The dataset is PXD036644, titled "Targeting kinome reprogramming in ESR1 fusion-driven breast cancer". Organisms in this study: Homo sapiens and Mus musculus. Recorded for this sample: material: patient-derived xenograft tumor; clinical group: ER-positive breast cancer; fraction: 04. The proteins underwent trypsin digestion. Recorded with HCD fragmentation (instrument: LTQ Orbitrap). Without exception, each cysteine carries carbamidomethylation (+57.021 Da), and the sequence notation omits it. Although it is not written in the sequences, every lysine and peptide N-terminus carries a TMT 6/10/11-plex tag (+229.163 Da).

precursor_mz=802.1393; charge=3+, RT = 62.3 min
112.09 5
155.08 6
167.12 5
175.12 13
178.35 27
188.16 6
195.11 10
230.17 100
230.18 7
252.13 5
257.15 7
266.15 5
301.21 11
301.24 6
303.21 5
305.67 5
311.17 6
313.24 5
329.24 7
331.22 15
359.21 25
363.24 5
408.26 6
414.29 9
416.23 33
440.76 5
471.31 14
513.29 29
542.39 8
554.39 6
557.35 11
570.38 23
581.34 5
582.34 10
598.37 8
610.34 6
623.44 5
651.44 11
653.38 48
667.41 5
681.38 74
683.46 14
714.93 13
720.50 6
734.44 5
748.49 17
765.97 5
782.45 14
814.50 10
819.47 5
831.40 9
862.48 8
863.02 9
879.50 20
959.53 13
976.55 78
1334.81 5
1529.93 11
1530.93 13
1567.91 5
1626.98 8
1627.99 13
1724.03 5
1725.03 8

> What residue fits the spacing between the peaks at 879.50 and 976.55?
The step is 97.05; proline (P) has residue mass 97.05 and matches it.

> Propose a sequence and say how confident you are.
EGPPAPPPVKPPPSPVNIR
Posterior probability: 99%

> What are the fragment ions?
- y_1+, 175.12
- y_5+, 598.37
- y_7+, 782.45
- y_8+, 879.50
- y_9+, 976.55
- y_10++, 667.41
- y_12+, 1529.93
- y_13+, 1626.98
- y_14+, 1724.03
- b_1+, 359.21
- b_2+, 416.23
- b_3+, 513.29
- b_4+, 610.34
- b_5+, 681.38
- b_10++, 714.93
- y_5-NH3+, 581.34
- y_8-NH3+, 862.48
- y_9-NH3+, 959.53
- a_1+, 331.22
- a_4+, 582.34
- a_5+, 653.38
- internal-GP, 155.08
- internal-PP-CO, 167.12
- internal-PP, 195.11
- internal-GPP, 252.13
- internal-PPA, 266.15
- internal-PVN, 311.17
- internal-PVK, 554.39
- internal-PPVK, 651.44
- internal-PPPVK, 748.49
- imm. R-NH3, 112.09
- intact tag, 230.17
- y_12+ M+1, 1530.93
- y_13+ M+1, 1627.99
- y_14+ M+1, 1725.03

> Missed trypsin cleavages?
Missed sites: 0.

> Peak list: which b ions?
b1, b2, b3, b4, b5 and b10.

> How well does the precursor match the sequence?
The error is -3.5 ppm relative to the theoretical m/z of 802.1421.